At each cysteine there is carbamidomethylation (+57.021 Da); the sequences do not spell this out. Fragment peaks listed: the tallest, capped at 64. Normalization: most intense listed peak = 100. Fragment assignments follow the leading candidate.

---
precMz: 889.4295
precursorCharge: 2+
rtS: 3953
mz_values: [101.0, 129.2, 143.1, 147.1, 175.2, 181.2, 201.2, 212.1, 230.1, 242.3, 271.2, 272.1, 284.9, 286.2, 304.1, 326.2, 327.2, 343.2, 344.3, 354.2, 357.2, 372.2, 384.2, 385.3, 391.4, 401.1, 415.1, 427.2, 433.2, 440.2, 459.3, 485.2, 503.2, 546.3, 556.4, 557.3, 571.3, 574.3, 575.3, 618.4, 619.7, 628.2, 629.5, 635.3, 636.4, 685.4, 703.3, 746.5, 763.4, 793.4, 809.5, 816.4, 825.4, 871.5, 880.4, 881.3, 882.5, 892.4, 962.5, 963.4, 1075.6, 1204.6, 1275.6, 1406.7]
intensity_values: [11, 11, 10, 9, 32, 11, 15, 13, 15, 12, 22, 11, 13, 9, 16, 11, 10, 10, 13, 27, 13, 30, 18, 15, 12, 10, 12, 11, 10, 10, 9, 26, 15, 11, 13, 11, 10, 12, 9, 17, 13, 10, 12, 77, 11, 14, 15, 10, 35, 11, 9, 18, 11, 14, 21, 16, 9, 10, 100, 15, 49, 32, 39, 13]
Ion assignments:
  143.1 b2
  175.2 y1
  271.2 b3
  286.2 y2-H2O
  304.1 y2
  344.3 a4
  354.2 b4-H2O
  372.2 b4
  391.4 y3
  485.2 b5-H2O
  503.2 b5
  546.3 a6
  556.4 b6-H2O
  574.3 b6
  618.4 y5-NH3
  635.3 y5
  636.4 y5 M+1
  685.4 b7-H2O
  703.3 b7
  763.4 y6
  816.4 b8
  880.4 precursor-H2O^2
  962.5 y8
  963.4 y8 M+1
  1075.6 y9
  1204.6 y10
  1275.6 y11
  1406.7 y12
Sequences that fit:
1) AAQTMAEIAQQPFSER | 0.99
Modifications: none | Precursor error: -1.1 ppm | Cleavages seen: 12 of 15 | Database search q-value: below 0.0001 | Residues whose order the peaks leave open: A9-Q10, P12-F13

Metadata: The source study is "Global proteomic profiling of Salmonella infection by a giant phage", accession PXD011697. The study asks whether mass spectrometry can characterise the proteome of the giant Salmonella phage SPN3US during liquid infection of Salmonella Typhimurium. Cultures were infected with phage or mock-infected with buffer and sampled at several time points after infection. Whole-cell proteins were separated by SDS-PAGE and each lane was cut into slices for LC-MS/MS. Sample conditions: organism: Salmonella enterica serovar Typhimurium; material: cells; medium: M9CA medium with glucose. Digestion of the proteins employed trypsin. The mass spectrometer was Orbitrap Fusion Lumos. Fragment tolerance: 0.5 m/z.